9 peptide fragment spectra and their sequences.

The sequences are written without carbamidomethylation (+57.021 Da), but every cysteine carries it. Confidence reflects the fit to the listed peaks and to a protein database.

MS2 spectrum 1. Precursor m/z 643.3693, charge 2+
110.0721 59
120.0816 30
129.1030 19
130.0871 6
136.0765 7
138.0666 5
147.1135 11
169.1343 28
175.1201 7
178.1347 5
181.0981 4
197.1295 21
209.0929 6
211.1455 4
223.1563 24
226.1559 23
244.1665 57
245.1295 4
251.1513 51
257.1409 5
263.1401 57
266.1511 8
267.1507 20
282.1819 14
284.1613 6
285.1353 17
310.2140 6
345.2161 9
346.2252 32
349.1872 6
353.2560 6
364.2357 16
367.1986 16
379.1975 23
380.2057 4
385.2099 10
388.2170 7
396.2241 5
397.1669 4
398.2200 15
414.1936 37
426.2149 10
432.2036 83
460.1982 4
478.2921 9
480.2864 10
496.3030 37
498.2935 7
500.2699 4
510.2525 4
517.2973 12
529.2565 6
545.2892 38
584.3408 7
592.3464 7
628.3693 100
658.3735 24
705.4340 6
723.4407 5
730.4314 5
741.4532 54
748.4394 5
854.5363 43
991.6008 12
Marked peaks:
  110.07 imm H
  120.08 imm F
  129.10 y1-H2O
  130.09 y1-NH3
  147.11 y1
  169.13 PV-CO internal
  197.13 PV internal
  211.15 IP internal
  223.16 HL-CO internal
  226.16 y2-H2O
  244.17 y2
  251.15 HL internal
  257.14 FH-CO internal
  266.15 PVS-H2O internal
  267.15 a2
  284.16 PVS internal
  285.14 FH internal
  310.21 IPV internal
  345.22 y3
  364.24 HLI internal
  385.21 PVST internal
  398.22 FHL internal
  414.19 b3-H2O
  432.20 b3
  496.30 y9^2+
  517.30 a4
  545.29 b4
  628.37 y6
  658.37 b5
  723.44 y7-H2O
  741.45 y7
  854.54 y8
  991.60 y9
Leading candidate: FFHLIPVSTPK
P(correct): 99%
Modifications: none | Intensity explained: 75% | Protein: 2-phosphoxylose phosphatase 1 (PXYLP1, Q8TE99)

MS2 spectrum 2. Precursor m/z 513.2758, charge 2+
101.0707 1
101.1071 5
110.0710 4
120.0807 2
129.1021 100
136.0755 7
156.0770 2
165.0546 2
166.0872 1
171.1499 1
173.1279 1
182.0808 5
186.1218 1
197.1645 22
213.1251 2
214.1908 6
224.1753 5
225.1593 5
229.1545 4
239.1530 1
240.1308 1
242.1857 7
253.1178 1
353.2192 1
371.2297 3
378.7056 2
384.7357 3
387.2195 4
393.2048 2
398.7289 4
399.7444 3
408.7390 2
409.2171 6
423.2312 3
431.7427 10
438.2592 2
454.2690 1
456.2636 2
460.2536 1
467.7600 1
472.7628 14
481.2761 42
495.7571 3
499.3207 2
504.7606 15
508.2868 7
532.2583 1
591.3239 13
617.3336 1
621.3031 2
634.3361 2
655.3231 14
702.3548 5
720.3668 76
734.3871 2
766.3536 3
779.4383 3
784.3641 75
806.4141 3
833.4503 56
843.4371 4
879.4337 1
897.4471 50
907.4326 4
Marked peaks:
  101.11 a1
  136.08 imm Y
  182.08 y1
  214.19 a2
  224.18 b2-H2O
  225.16 b2-NH3
  242.19 b2
  253.12 y2
  353.22 b3-H2O
  371.23 b3
  378.71 b6-NH3^2+
  387.22 b6^2+
  409.22 y3
  481.28 precursor-CH4SO^2+
  504.76 precursor-NH3^2+
  508.29 y4
  591.32 y5-CH4SO
  617.33 b5
  655.32 y5
  720.37 y6-CH4SO
  766.35 y6-H2O
  784.36 y6
  833.45 y7-CH4SO
  879.43 y7-H2O
  897.45 y7
Leading candidate: KIEM(+15.99)VRAY
P(correct): 99%
Modifications: oxidation on M4 | Intensity explained: 64% | Protein: 14-3-3 protein gamma (YWHAG, P61981)

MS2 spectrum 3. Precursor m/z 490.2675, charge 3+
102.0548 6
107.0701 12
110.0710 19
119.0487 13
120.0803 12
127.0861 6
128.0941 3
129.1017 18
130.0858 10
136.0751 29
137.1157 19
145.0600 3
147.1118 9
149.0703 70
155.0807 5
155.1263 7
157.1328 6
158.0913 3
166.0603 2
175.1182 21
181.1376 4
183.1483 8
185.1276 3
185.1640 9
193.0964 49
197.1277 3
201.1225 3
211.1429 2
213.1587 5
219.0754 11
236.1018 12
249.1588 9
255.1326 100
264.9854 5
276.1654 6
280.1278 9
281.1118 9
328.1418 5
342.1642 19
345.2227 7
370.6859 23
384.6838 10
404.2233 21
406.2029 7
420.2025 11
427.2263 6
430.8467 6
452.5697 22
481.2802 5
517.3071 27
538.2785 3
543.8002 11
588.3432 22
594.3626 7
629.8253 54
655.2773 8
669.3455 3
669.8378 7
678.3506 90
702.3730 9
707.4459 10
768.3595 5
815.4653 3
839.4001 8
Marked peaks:
  158.09 y1-NH3
  175.12 y1
  183.15 a2
  211.14 b2
  276.17 y2
  384.68 b7^2+
  404.22 y3
  452.57 y12^3+
  517.31 y4
  543.80 y9^2+
  588.34 y5
  629.83 y11^2+
  655.28 PGDRDN internal
  669.35 y12-H2O^2+
  669.84 y12-NH3^2+
  678.35 y12^2+
  768.36 b7
  815.47 y7
Leading candidate: LPGDRDNLAIQTR
P(correct): 99%
Modifications: none | Intensity explained: 35% | Protein: Insulin-like growth factor-binding protein 7 (IGFBP7, Q16270)

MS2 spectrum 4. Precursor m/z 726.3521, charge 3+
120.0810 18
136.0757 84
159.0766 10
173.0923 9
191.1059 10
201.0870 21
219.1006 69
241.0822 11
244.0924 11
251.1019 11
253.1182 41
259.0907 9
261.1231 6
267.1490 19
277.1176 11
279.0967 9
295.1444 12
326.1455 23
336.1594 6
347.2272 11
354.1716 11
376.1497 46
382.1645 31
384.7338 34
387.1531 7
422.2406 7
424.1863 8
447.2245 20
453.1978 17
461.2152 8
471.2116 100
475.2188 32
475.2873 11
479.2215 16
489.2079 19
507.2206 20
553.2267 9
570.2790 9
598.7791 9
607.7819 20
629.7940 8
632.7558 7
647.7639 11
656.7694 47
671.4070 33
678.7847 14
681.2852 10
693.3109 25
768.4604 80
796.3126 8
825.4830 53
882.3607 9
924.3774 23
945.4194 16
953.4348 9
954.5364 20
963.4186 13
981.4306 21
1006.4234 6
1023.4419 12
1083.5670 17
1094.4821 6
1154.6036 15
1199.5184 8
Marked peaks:
  120.08 imm F
  267.15 a2
  295.14 b2
  347.23 y3
  384.73 y7^2+
  387.15 EEQ internal
  422.24 PPVQ internal
  424.19 b3
  475.29 y4
  553.23 b4
  671.41 y6
  681.29 b5
  768.46 y7
  796.31 b6
  825.48 y8
  924.38 b7
  1006.42 b8-NH3
  1023.44 b8
  1083.57 y10
  1094.48 b9
  1154.60 y11
Leading candidate: FFEEQDQVAEEGPPVQSLK
P(correct): 99%
Modifications: none | Intensity explained: 31% | Protein: HCLS1-binding protein 3 (HS1BP3, Q53T59)

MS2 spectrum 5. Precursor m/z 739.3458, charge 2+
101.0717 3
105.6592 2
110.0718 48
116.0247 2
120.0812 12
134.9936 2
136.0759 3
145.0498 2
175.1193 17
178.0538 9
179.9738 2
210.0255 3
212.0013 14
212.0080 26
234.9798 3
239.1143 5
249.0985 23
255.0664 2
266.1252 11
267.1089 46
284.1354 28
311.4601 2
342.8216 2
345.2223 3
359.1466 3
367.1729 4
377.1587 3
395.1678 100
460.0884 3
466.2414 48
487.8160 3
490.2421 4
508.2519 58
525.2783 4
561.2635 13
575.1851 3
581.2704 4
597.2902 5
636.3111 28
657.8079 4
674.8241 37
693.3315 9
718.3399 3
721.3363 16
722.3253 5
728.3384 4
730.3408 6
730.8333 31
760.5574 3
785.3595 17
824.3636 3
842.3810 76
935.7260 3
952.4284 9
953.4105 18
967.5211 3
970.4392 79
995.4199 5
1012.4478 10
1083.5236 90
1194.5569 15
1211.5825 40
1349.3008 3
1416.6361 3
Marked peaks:
  101.07 imm Q
  110.07 imm H
  120.08 imm F
  136.08 imm Y
  175.12 y1
  239.11 a2
  249.10 b2-H2O
  266.13 HQ internal
  267.11 b2
  367.17 a3
  377.16 b3-H2O
  395.17 b3
  466.24 y4
  490.24 b4-H2O
  508.25 b4
  581.27 y5
  597.29 y11-H2O^2+
  636.31 b5
  674.82 y12^2+
  693.33 b6
  728.34 y6
  730.34 precursor-H2O^2+
  730.83 precursor-NH3^2+
  785.36 y7
  824.36 y8-H2O
  842.38 y8
  952.43 y9-H2O
  953.41 y9-NH3
  970.44 y9
  995.42 b9-NH3
  1012.45 b9
  1083.52 y10
  1194.56 y11-NH3
  1211.58 y11
Leading candidate: (+42.01)-SHQLQGGFDGYAR
P(correct): 99%
Modifications: acetylation on the N-terminus | Intensity explained: 83% | Protein: Transcription factor Maf (MAF, O75444)

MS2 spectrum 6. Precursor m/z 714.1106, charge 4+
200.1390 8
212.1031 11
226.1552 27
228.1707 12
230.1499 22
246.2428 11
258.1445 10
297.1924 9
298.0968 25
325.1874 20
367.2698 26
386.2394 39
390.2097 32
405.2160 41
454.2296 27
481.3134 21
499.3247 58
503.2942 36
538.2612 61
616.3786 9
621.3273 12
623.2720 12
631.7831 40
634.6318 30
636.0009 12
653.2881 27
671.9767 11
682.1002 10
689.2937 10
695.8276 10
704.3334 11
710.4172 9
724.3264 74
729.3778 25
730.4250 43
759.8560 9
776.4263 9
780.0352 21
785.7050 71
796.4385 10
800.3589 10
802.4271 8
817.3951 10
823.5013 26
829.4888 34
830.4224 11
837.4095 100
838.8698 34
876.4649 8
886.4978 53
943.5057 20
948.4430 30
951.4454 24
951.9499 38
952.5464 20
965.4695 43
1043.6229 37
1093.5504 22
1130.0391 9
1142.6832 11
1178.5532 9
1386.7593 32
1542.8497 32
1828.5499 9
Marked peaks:
  212.10 PGG internal
  226.16 PK internal
  228.17 VK internal
  230.15 a3
  258.14 b3
  298.10 CH internal
  325.19 LPGG internal
  386.24 b4
  454.23 PGGLE internal
  481.31 b5-H2O
  499.32 b5
  538.26 y4
  623.27 y10-NH3^2+
  631.78 y10^2+
  634.63 y16^3+
  653.29 y5
  689.29 y11^2+
  710.42 b8
  724.33 y6
  785.71 y21^3+
  796.44 b16^2+
  823.50 b9
  837.41 y7
  838.87 y14^2+
  948.44 y8-NH3
  951.45 y16^2+
  951.95 y16^2+ M+1
  952.55 b10
  965.47 y8
Leading candidate: TGVKLPGGLEPKGELDCHQLADSFRE
P(correct): 99%
Modifications: only the fixed ones | Intensity explained: 59% | Protein: Insulin-like growth factor-binding protein 4 (IGFBP4, P22692)

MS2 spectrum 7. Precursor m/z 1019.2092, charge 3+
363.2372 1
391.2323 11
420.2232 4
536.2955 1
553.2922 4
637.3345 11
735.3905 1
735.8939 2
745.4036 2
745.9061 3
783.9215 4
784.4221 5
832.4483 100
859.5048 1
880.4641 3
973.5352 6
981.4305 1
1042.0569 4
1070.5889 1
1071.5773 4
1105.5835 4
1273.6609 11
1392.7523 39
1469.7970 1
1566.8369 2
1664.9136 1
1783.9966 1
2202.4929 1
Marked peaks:
  391.23 PPPV internal
  420.22 PPPQ internal
  553.29 y10^2+
  637.33 y12^2+
  735.39 y14^2+
  745.40 b14^2+
  745.91 b14^2+ M+1
  783.92 y15^2+
  784.42 y15^2+ M+1
  832.45 y16^2+
  880.46 y8
  973.54 b9
  1042.06 y20^2+
  1070.59 b10
  1105.58 y10
  1273.66 y12
  1392.75 b13
  1469.80 y14
  1566.84 y15
Leading candidate: (-17.03)-QPLPDTKPLPPPQPPPVPAPQPQQSPAPR
P(correct): 90%
Modifications: cyclisation to pyroglutamate on the N-terminus | Intensity explained: 94% | Protein: Mediator of RNA polymerase II transcription subunit 9 (MED9, Q9NWA0)

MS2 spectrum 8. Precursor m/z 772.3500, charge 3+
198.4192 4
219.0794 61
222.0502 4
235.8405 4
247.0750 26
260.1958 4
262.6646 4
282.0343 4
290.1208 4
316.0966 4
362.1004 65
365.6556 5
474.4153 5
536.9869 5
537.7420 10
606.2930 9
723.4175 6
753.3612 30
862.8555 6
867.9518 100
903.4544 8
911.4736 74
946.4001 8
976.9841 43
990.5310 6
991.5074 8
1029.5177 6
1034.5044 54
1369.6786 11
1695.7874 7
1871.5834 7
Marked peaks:
  219.08 a2
  247.08 b2
  260.20 y2
  362.10 b3
  606.29 y5
  753.36 y6
  867.95 y14^2+
  911.47 y15^2+
  946.40 b8
  976.98 y16^2+
  1029.52 y8
  1034.50 y17^2+
Leading candidate: DMDMSPLRPQNYLFGCELK as its M+1 isotope
P(correct): 90%
Modifications: only the fixed ones | Intensity explained: 81% | Protein: Nucleophosmin (NPM1, P06748)

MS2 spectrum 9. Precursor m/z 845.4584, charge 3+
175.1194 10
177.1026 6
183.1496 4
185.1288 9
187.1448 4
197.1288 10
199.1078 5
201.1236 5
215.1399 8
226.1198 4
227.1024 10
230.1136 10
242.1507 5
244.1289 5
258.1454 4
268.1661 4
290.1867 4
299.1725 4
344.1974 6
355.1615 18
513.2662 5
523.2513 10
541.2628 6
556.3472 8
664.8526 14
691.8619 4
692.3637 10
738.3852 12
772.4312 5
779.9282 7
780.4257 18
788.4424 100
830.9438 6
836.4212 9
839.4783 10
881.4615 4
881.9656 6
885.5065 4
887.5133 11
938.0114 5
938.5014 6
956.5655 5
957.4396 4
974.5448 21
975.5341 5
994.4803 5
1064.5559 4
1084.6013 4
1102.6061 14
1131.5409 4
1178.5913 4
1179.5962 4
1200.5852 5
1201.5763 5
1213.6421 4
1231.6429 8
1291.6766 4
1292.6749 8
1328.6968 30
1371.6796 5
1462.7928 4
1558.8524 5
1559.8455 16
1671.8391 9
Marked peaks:
  175.12 y1
  226.12 PGA internal
  242.15 GAL internal
  268.17 PGL internal
  355.16 PEQ internal
  541.26 PEQSV internal
  664.85 y12^2+
  738.39 y13^2+
  788.44 y7
  887.51 y8
  974.54 y9
  1084.60 y10-H2O
  1102.61 y10
  1213.64 y11-H2O
  1231.64 y11
  1328.70 y12
Leading candidate: (-17.03)-QNPVPGLRLTFPEQSVPGALQFR
P(correct): 90%
Modifications: cyclisation to pyroglutamate on the N-terminus | Intensity explained: 46% | Protein: 2'-5'-oligoadenylate synthase 3 (OAS3, Q9Y6K5)

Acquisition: Organism of origin: Homo sapiens. Fragment ions were generated by HCD.